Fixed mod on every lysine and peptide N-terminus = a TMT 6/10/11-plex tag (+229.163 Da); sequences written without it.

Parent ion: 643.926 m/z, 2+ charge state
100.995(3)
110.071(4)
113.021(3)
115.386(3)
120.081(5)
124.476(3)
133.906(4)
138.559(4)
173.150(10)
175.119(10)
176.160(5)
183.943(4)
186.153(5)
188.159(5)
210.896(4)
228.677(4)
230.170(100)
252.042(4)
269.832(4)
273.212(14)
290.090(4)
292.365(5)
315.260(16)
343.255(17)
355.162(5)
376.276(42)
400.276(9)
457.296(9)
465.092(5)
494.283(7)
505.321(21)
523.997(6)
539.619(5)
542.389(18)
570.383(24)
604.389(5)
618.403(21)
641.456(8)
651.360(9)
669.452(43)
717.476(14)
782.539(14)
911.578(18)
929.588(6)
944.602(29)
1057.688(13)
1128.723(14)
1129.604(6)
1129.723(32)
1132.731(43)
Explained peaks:
- 230.170: cleaved tag
- 315.260: a1
- 343.255: b1
- 376.276: y1
- 400.276: b2
- 457.296: b3
- 505.321: y2
- 542.389: a4
- 570.383: b4
- 618.403: y3
- 641.456: a5
- 669.452: b5
- 717.476: y4
- 782.539: b6
- 911.578: b7
- 944.602: y7
Proposed sequence: LGGLVIEK
P(correct): 0.99
Close rivals: none
Modifications: only the fixed ones; Elemental formula: C54[13C]8H109N11[15N]2O15; Theoretical neutral mass: 1285.8375 Da; From protein: DNA topoisomerase 2-binding protein 1 (TOPBP1, A0A8C0TJ21); Species: Canis lupus; Measured neutral mass: 1285.837 Da

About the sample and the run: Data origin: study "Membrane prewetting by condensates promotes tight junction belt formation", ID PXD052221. The sample analysed here came from Canis lupus familiaris. Conditions of this sample: strain: MDCK-II. Proteins were digested with trypsin. Instrument | Orbitrap Fusion Lumos.